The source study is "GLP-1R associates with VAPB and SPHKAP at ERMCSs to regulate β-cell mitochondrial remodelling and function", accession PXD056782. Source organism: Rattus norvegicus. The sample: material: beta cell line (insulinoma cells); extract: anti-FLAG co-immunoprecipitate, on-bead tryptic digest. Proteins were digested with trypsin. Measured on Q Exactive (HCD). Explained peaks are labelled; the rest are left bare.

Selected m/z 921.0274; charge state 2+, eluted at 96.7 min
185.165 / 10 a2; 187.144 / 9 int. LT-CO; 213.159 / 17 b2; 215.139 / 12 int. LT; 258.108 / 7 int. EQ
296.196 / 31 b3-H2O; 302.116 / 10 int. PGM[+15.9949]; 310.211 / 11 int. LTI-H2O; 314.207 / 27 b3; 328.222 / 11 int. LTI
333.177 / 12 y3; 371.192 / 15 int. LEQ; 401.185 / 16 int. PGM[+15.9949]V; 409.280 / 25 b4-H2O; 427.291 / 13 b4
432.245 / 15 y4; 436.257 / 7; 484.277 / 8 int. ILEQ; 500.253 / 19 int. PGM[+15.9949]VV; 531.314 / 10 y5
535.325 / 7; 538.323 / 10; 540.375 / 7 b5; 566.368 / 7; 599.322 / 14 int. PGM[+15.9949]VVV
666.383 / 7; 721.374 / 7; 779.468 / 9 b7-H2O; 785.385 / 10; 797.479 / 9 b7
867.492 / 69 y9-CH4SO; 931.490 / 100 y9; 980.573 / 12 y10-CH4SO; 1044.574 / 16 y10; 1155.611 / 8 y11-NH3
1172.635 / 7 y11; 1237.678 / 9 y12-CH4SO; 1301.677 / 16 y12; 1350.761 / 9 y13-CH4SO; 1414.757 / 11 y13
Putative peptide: VLTILEQIPGM[+15.9949]VVVADK 98%
PTMs: oxidation on M11; Monoisotopic mass: 1840.0380 Da; Cleavages seen: 10 of 16; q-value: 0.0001; Measured neutral mass: 1840.040 Da; Residues the ladder does not order: V1-L2, P9-V12, A15-K17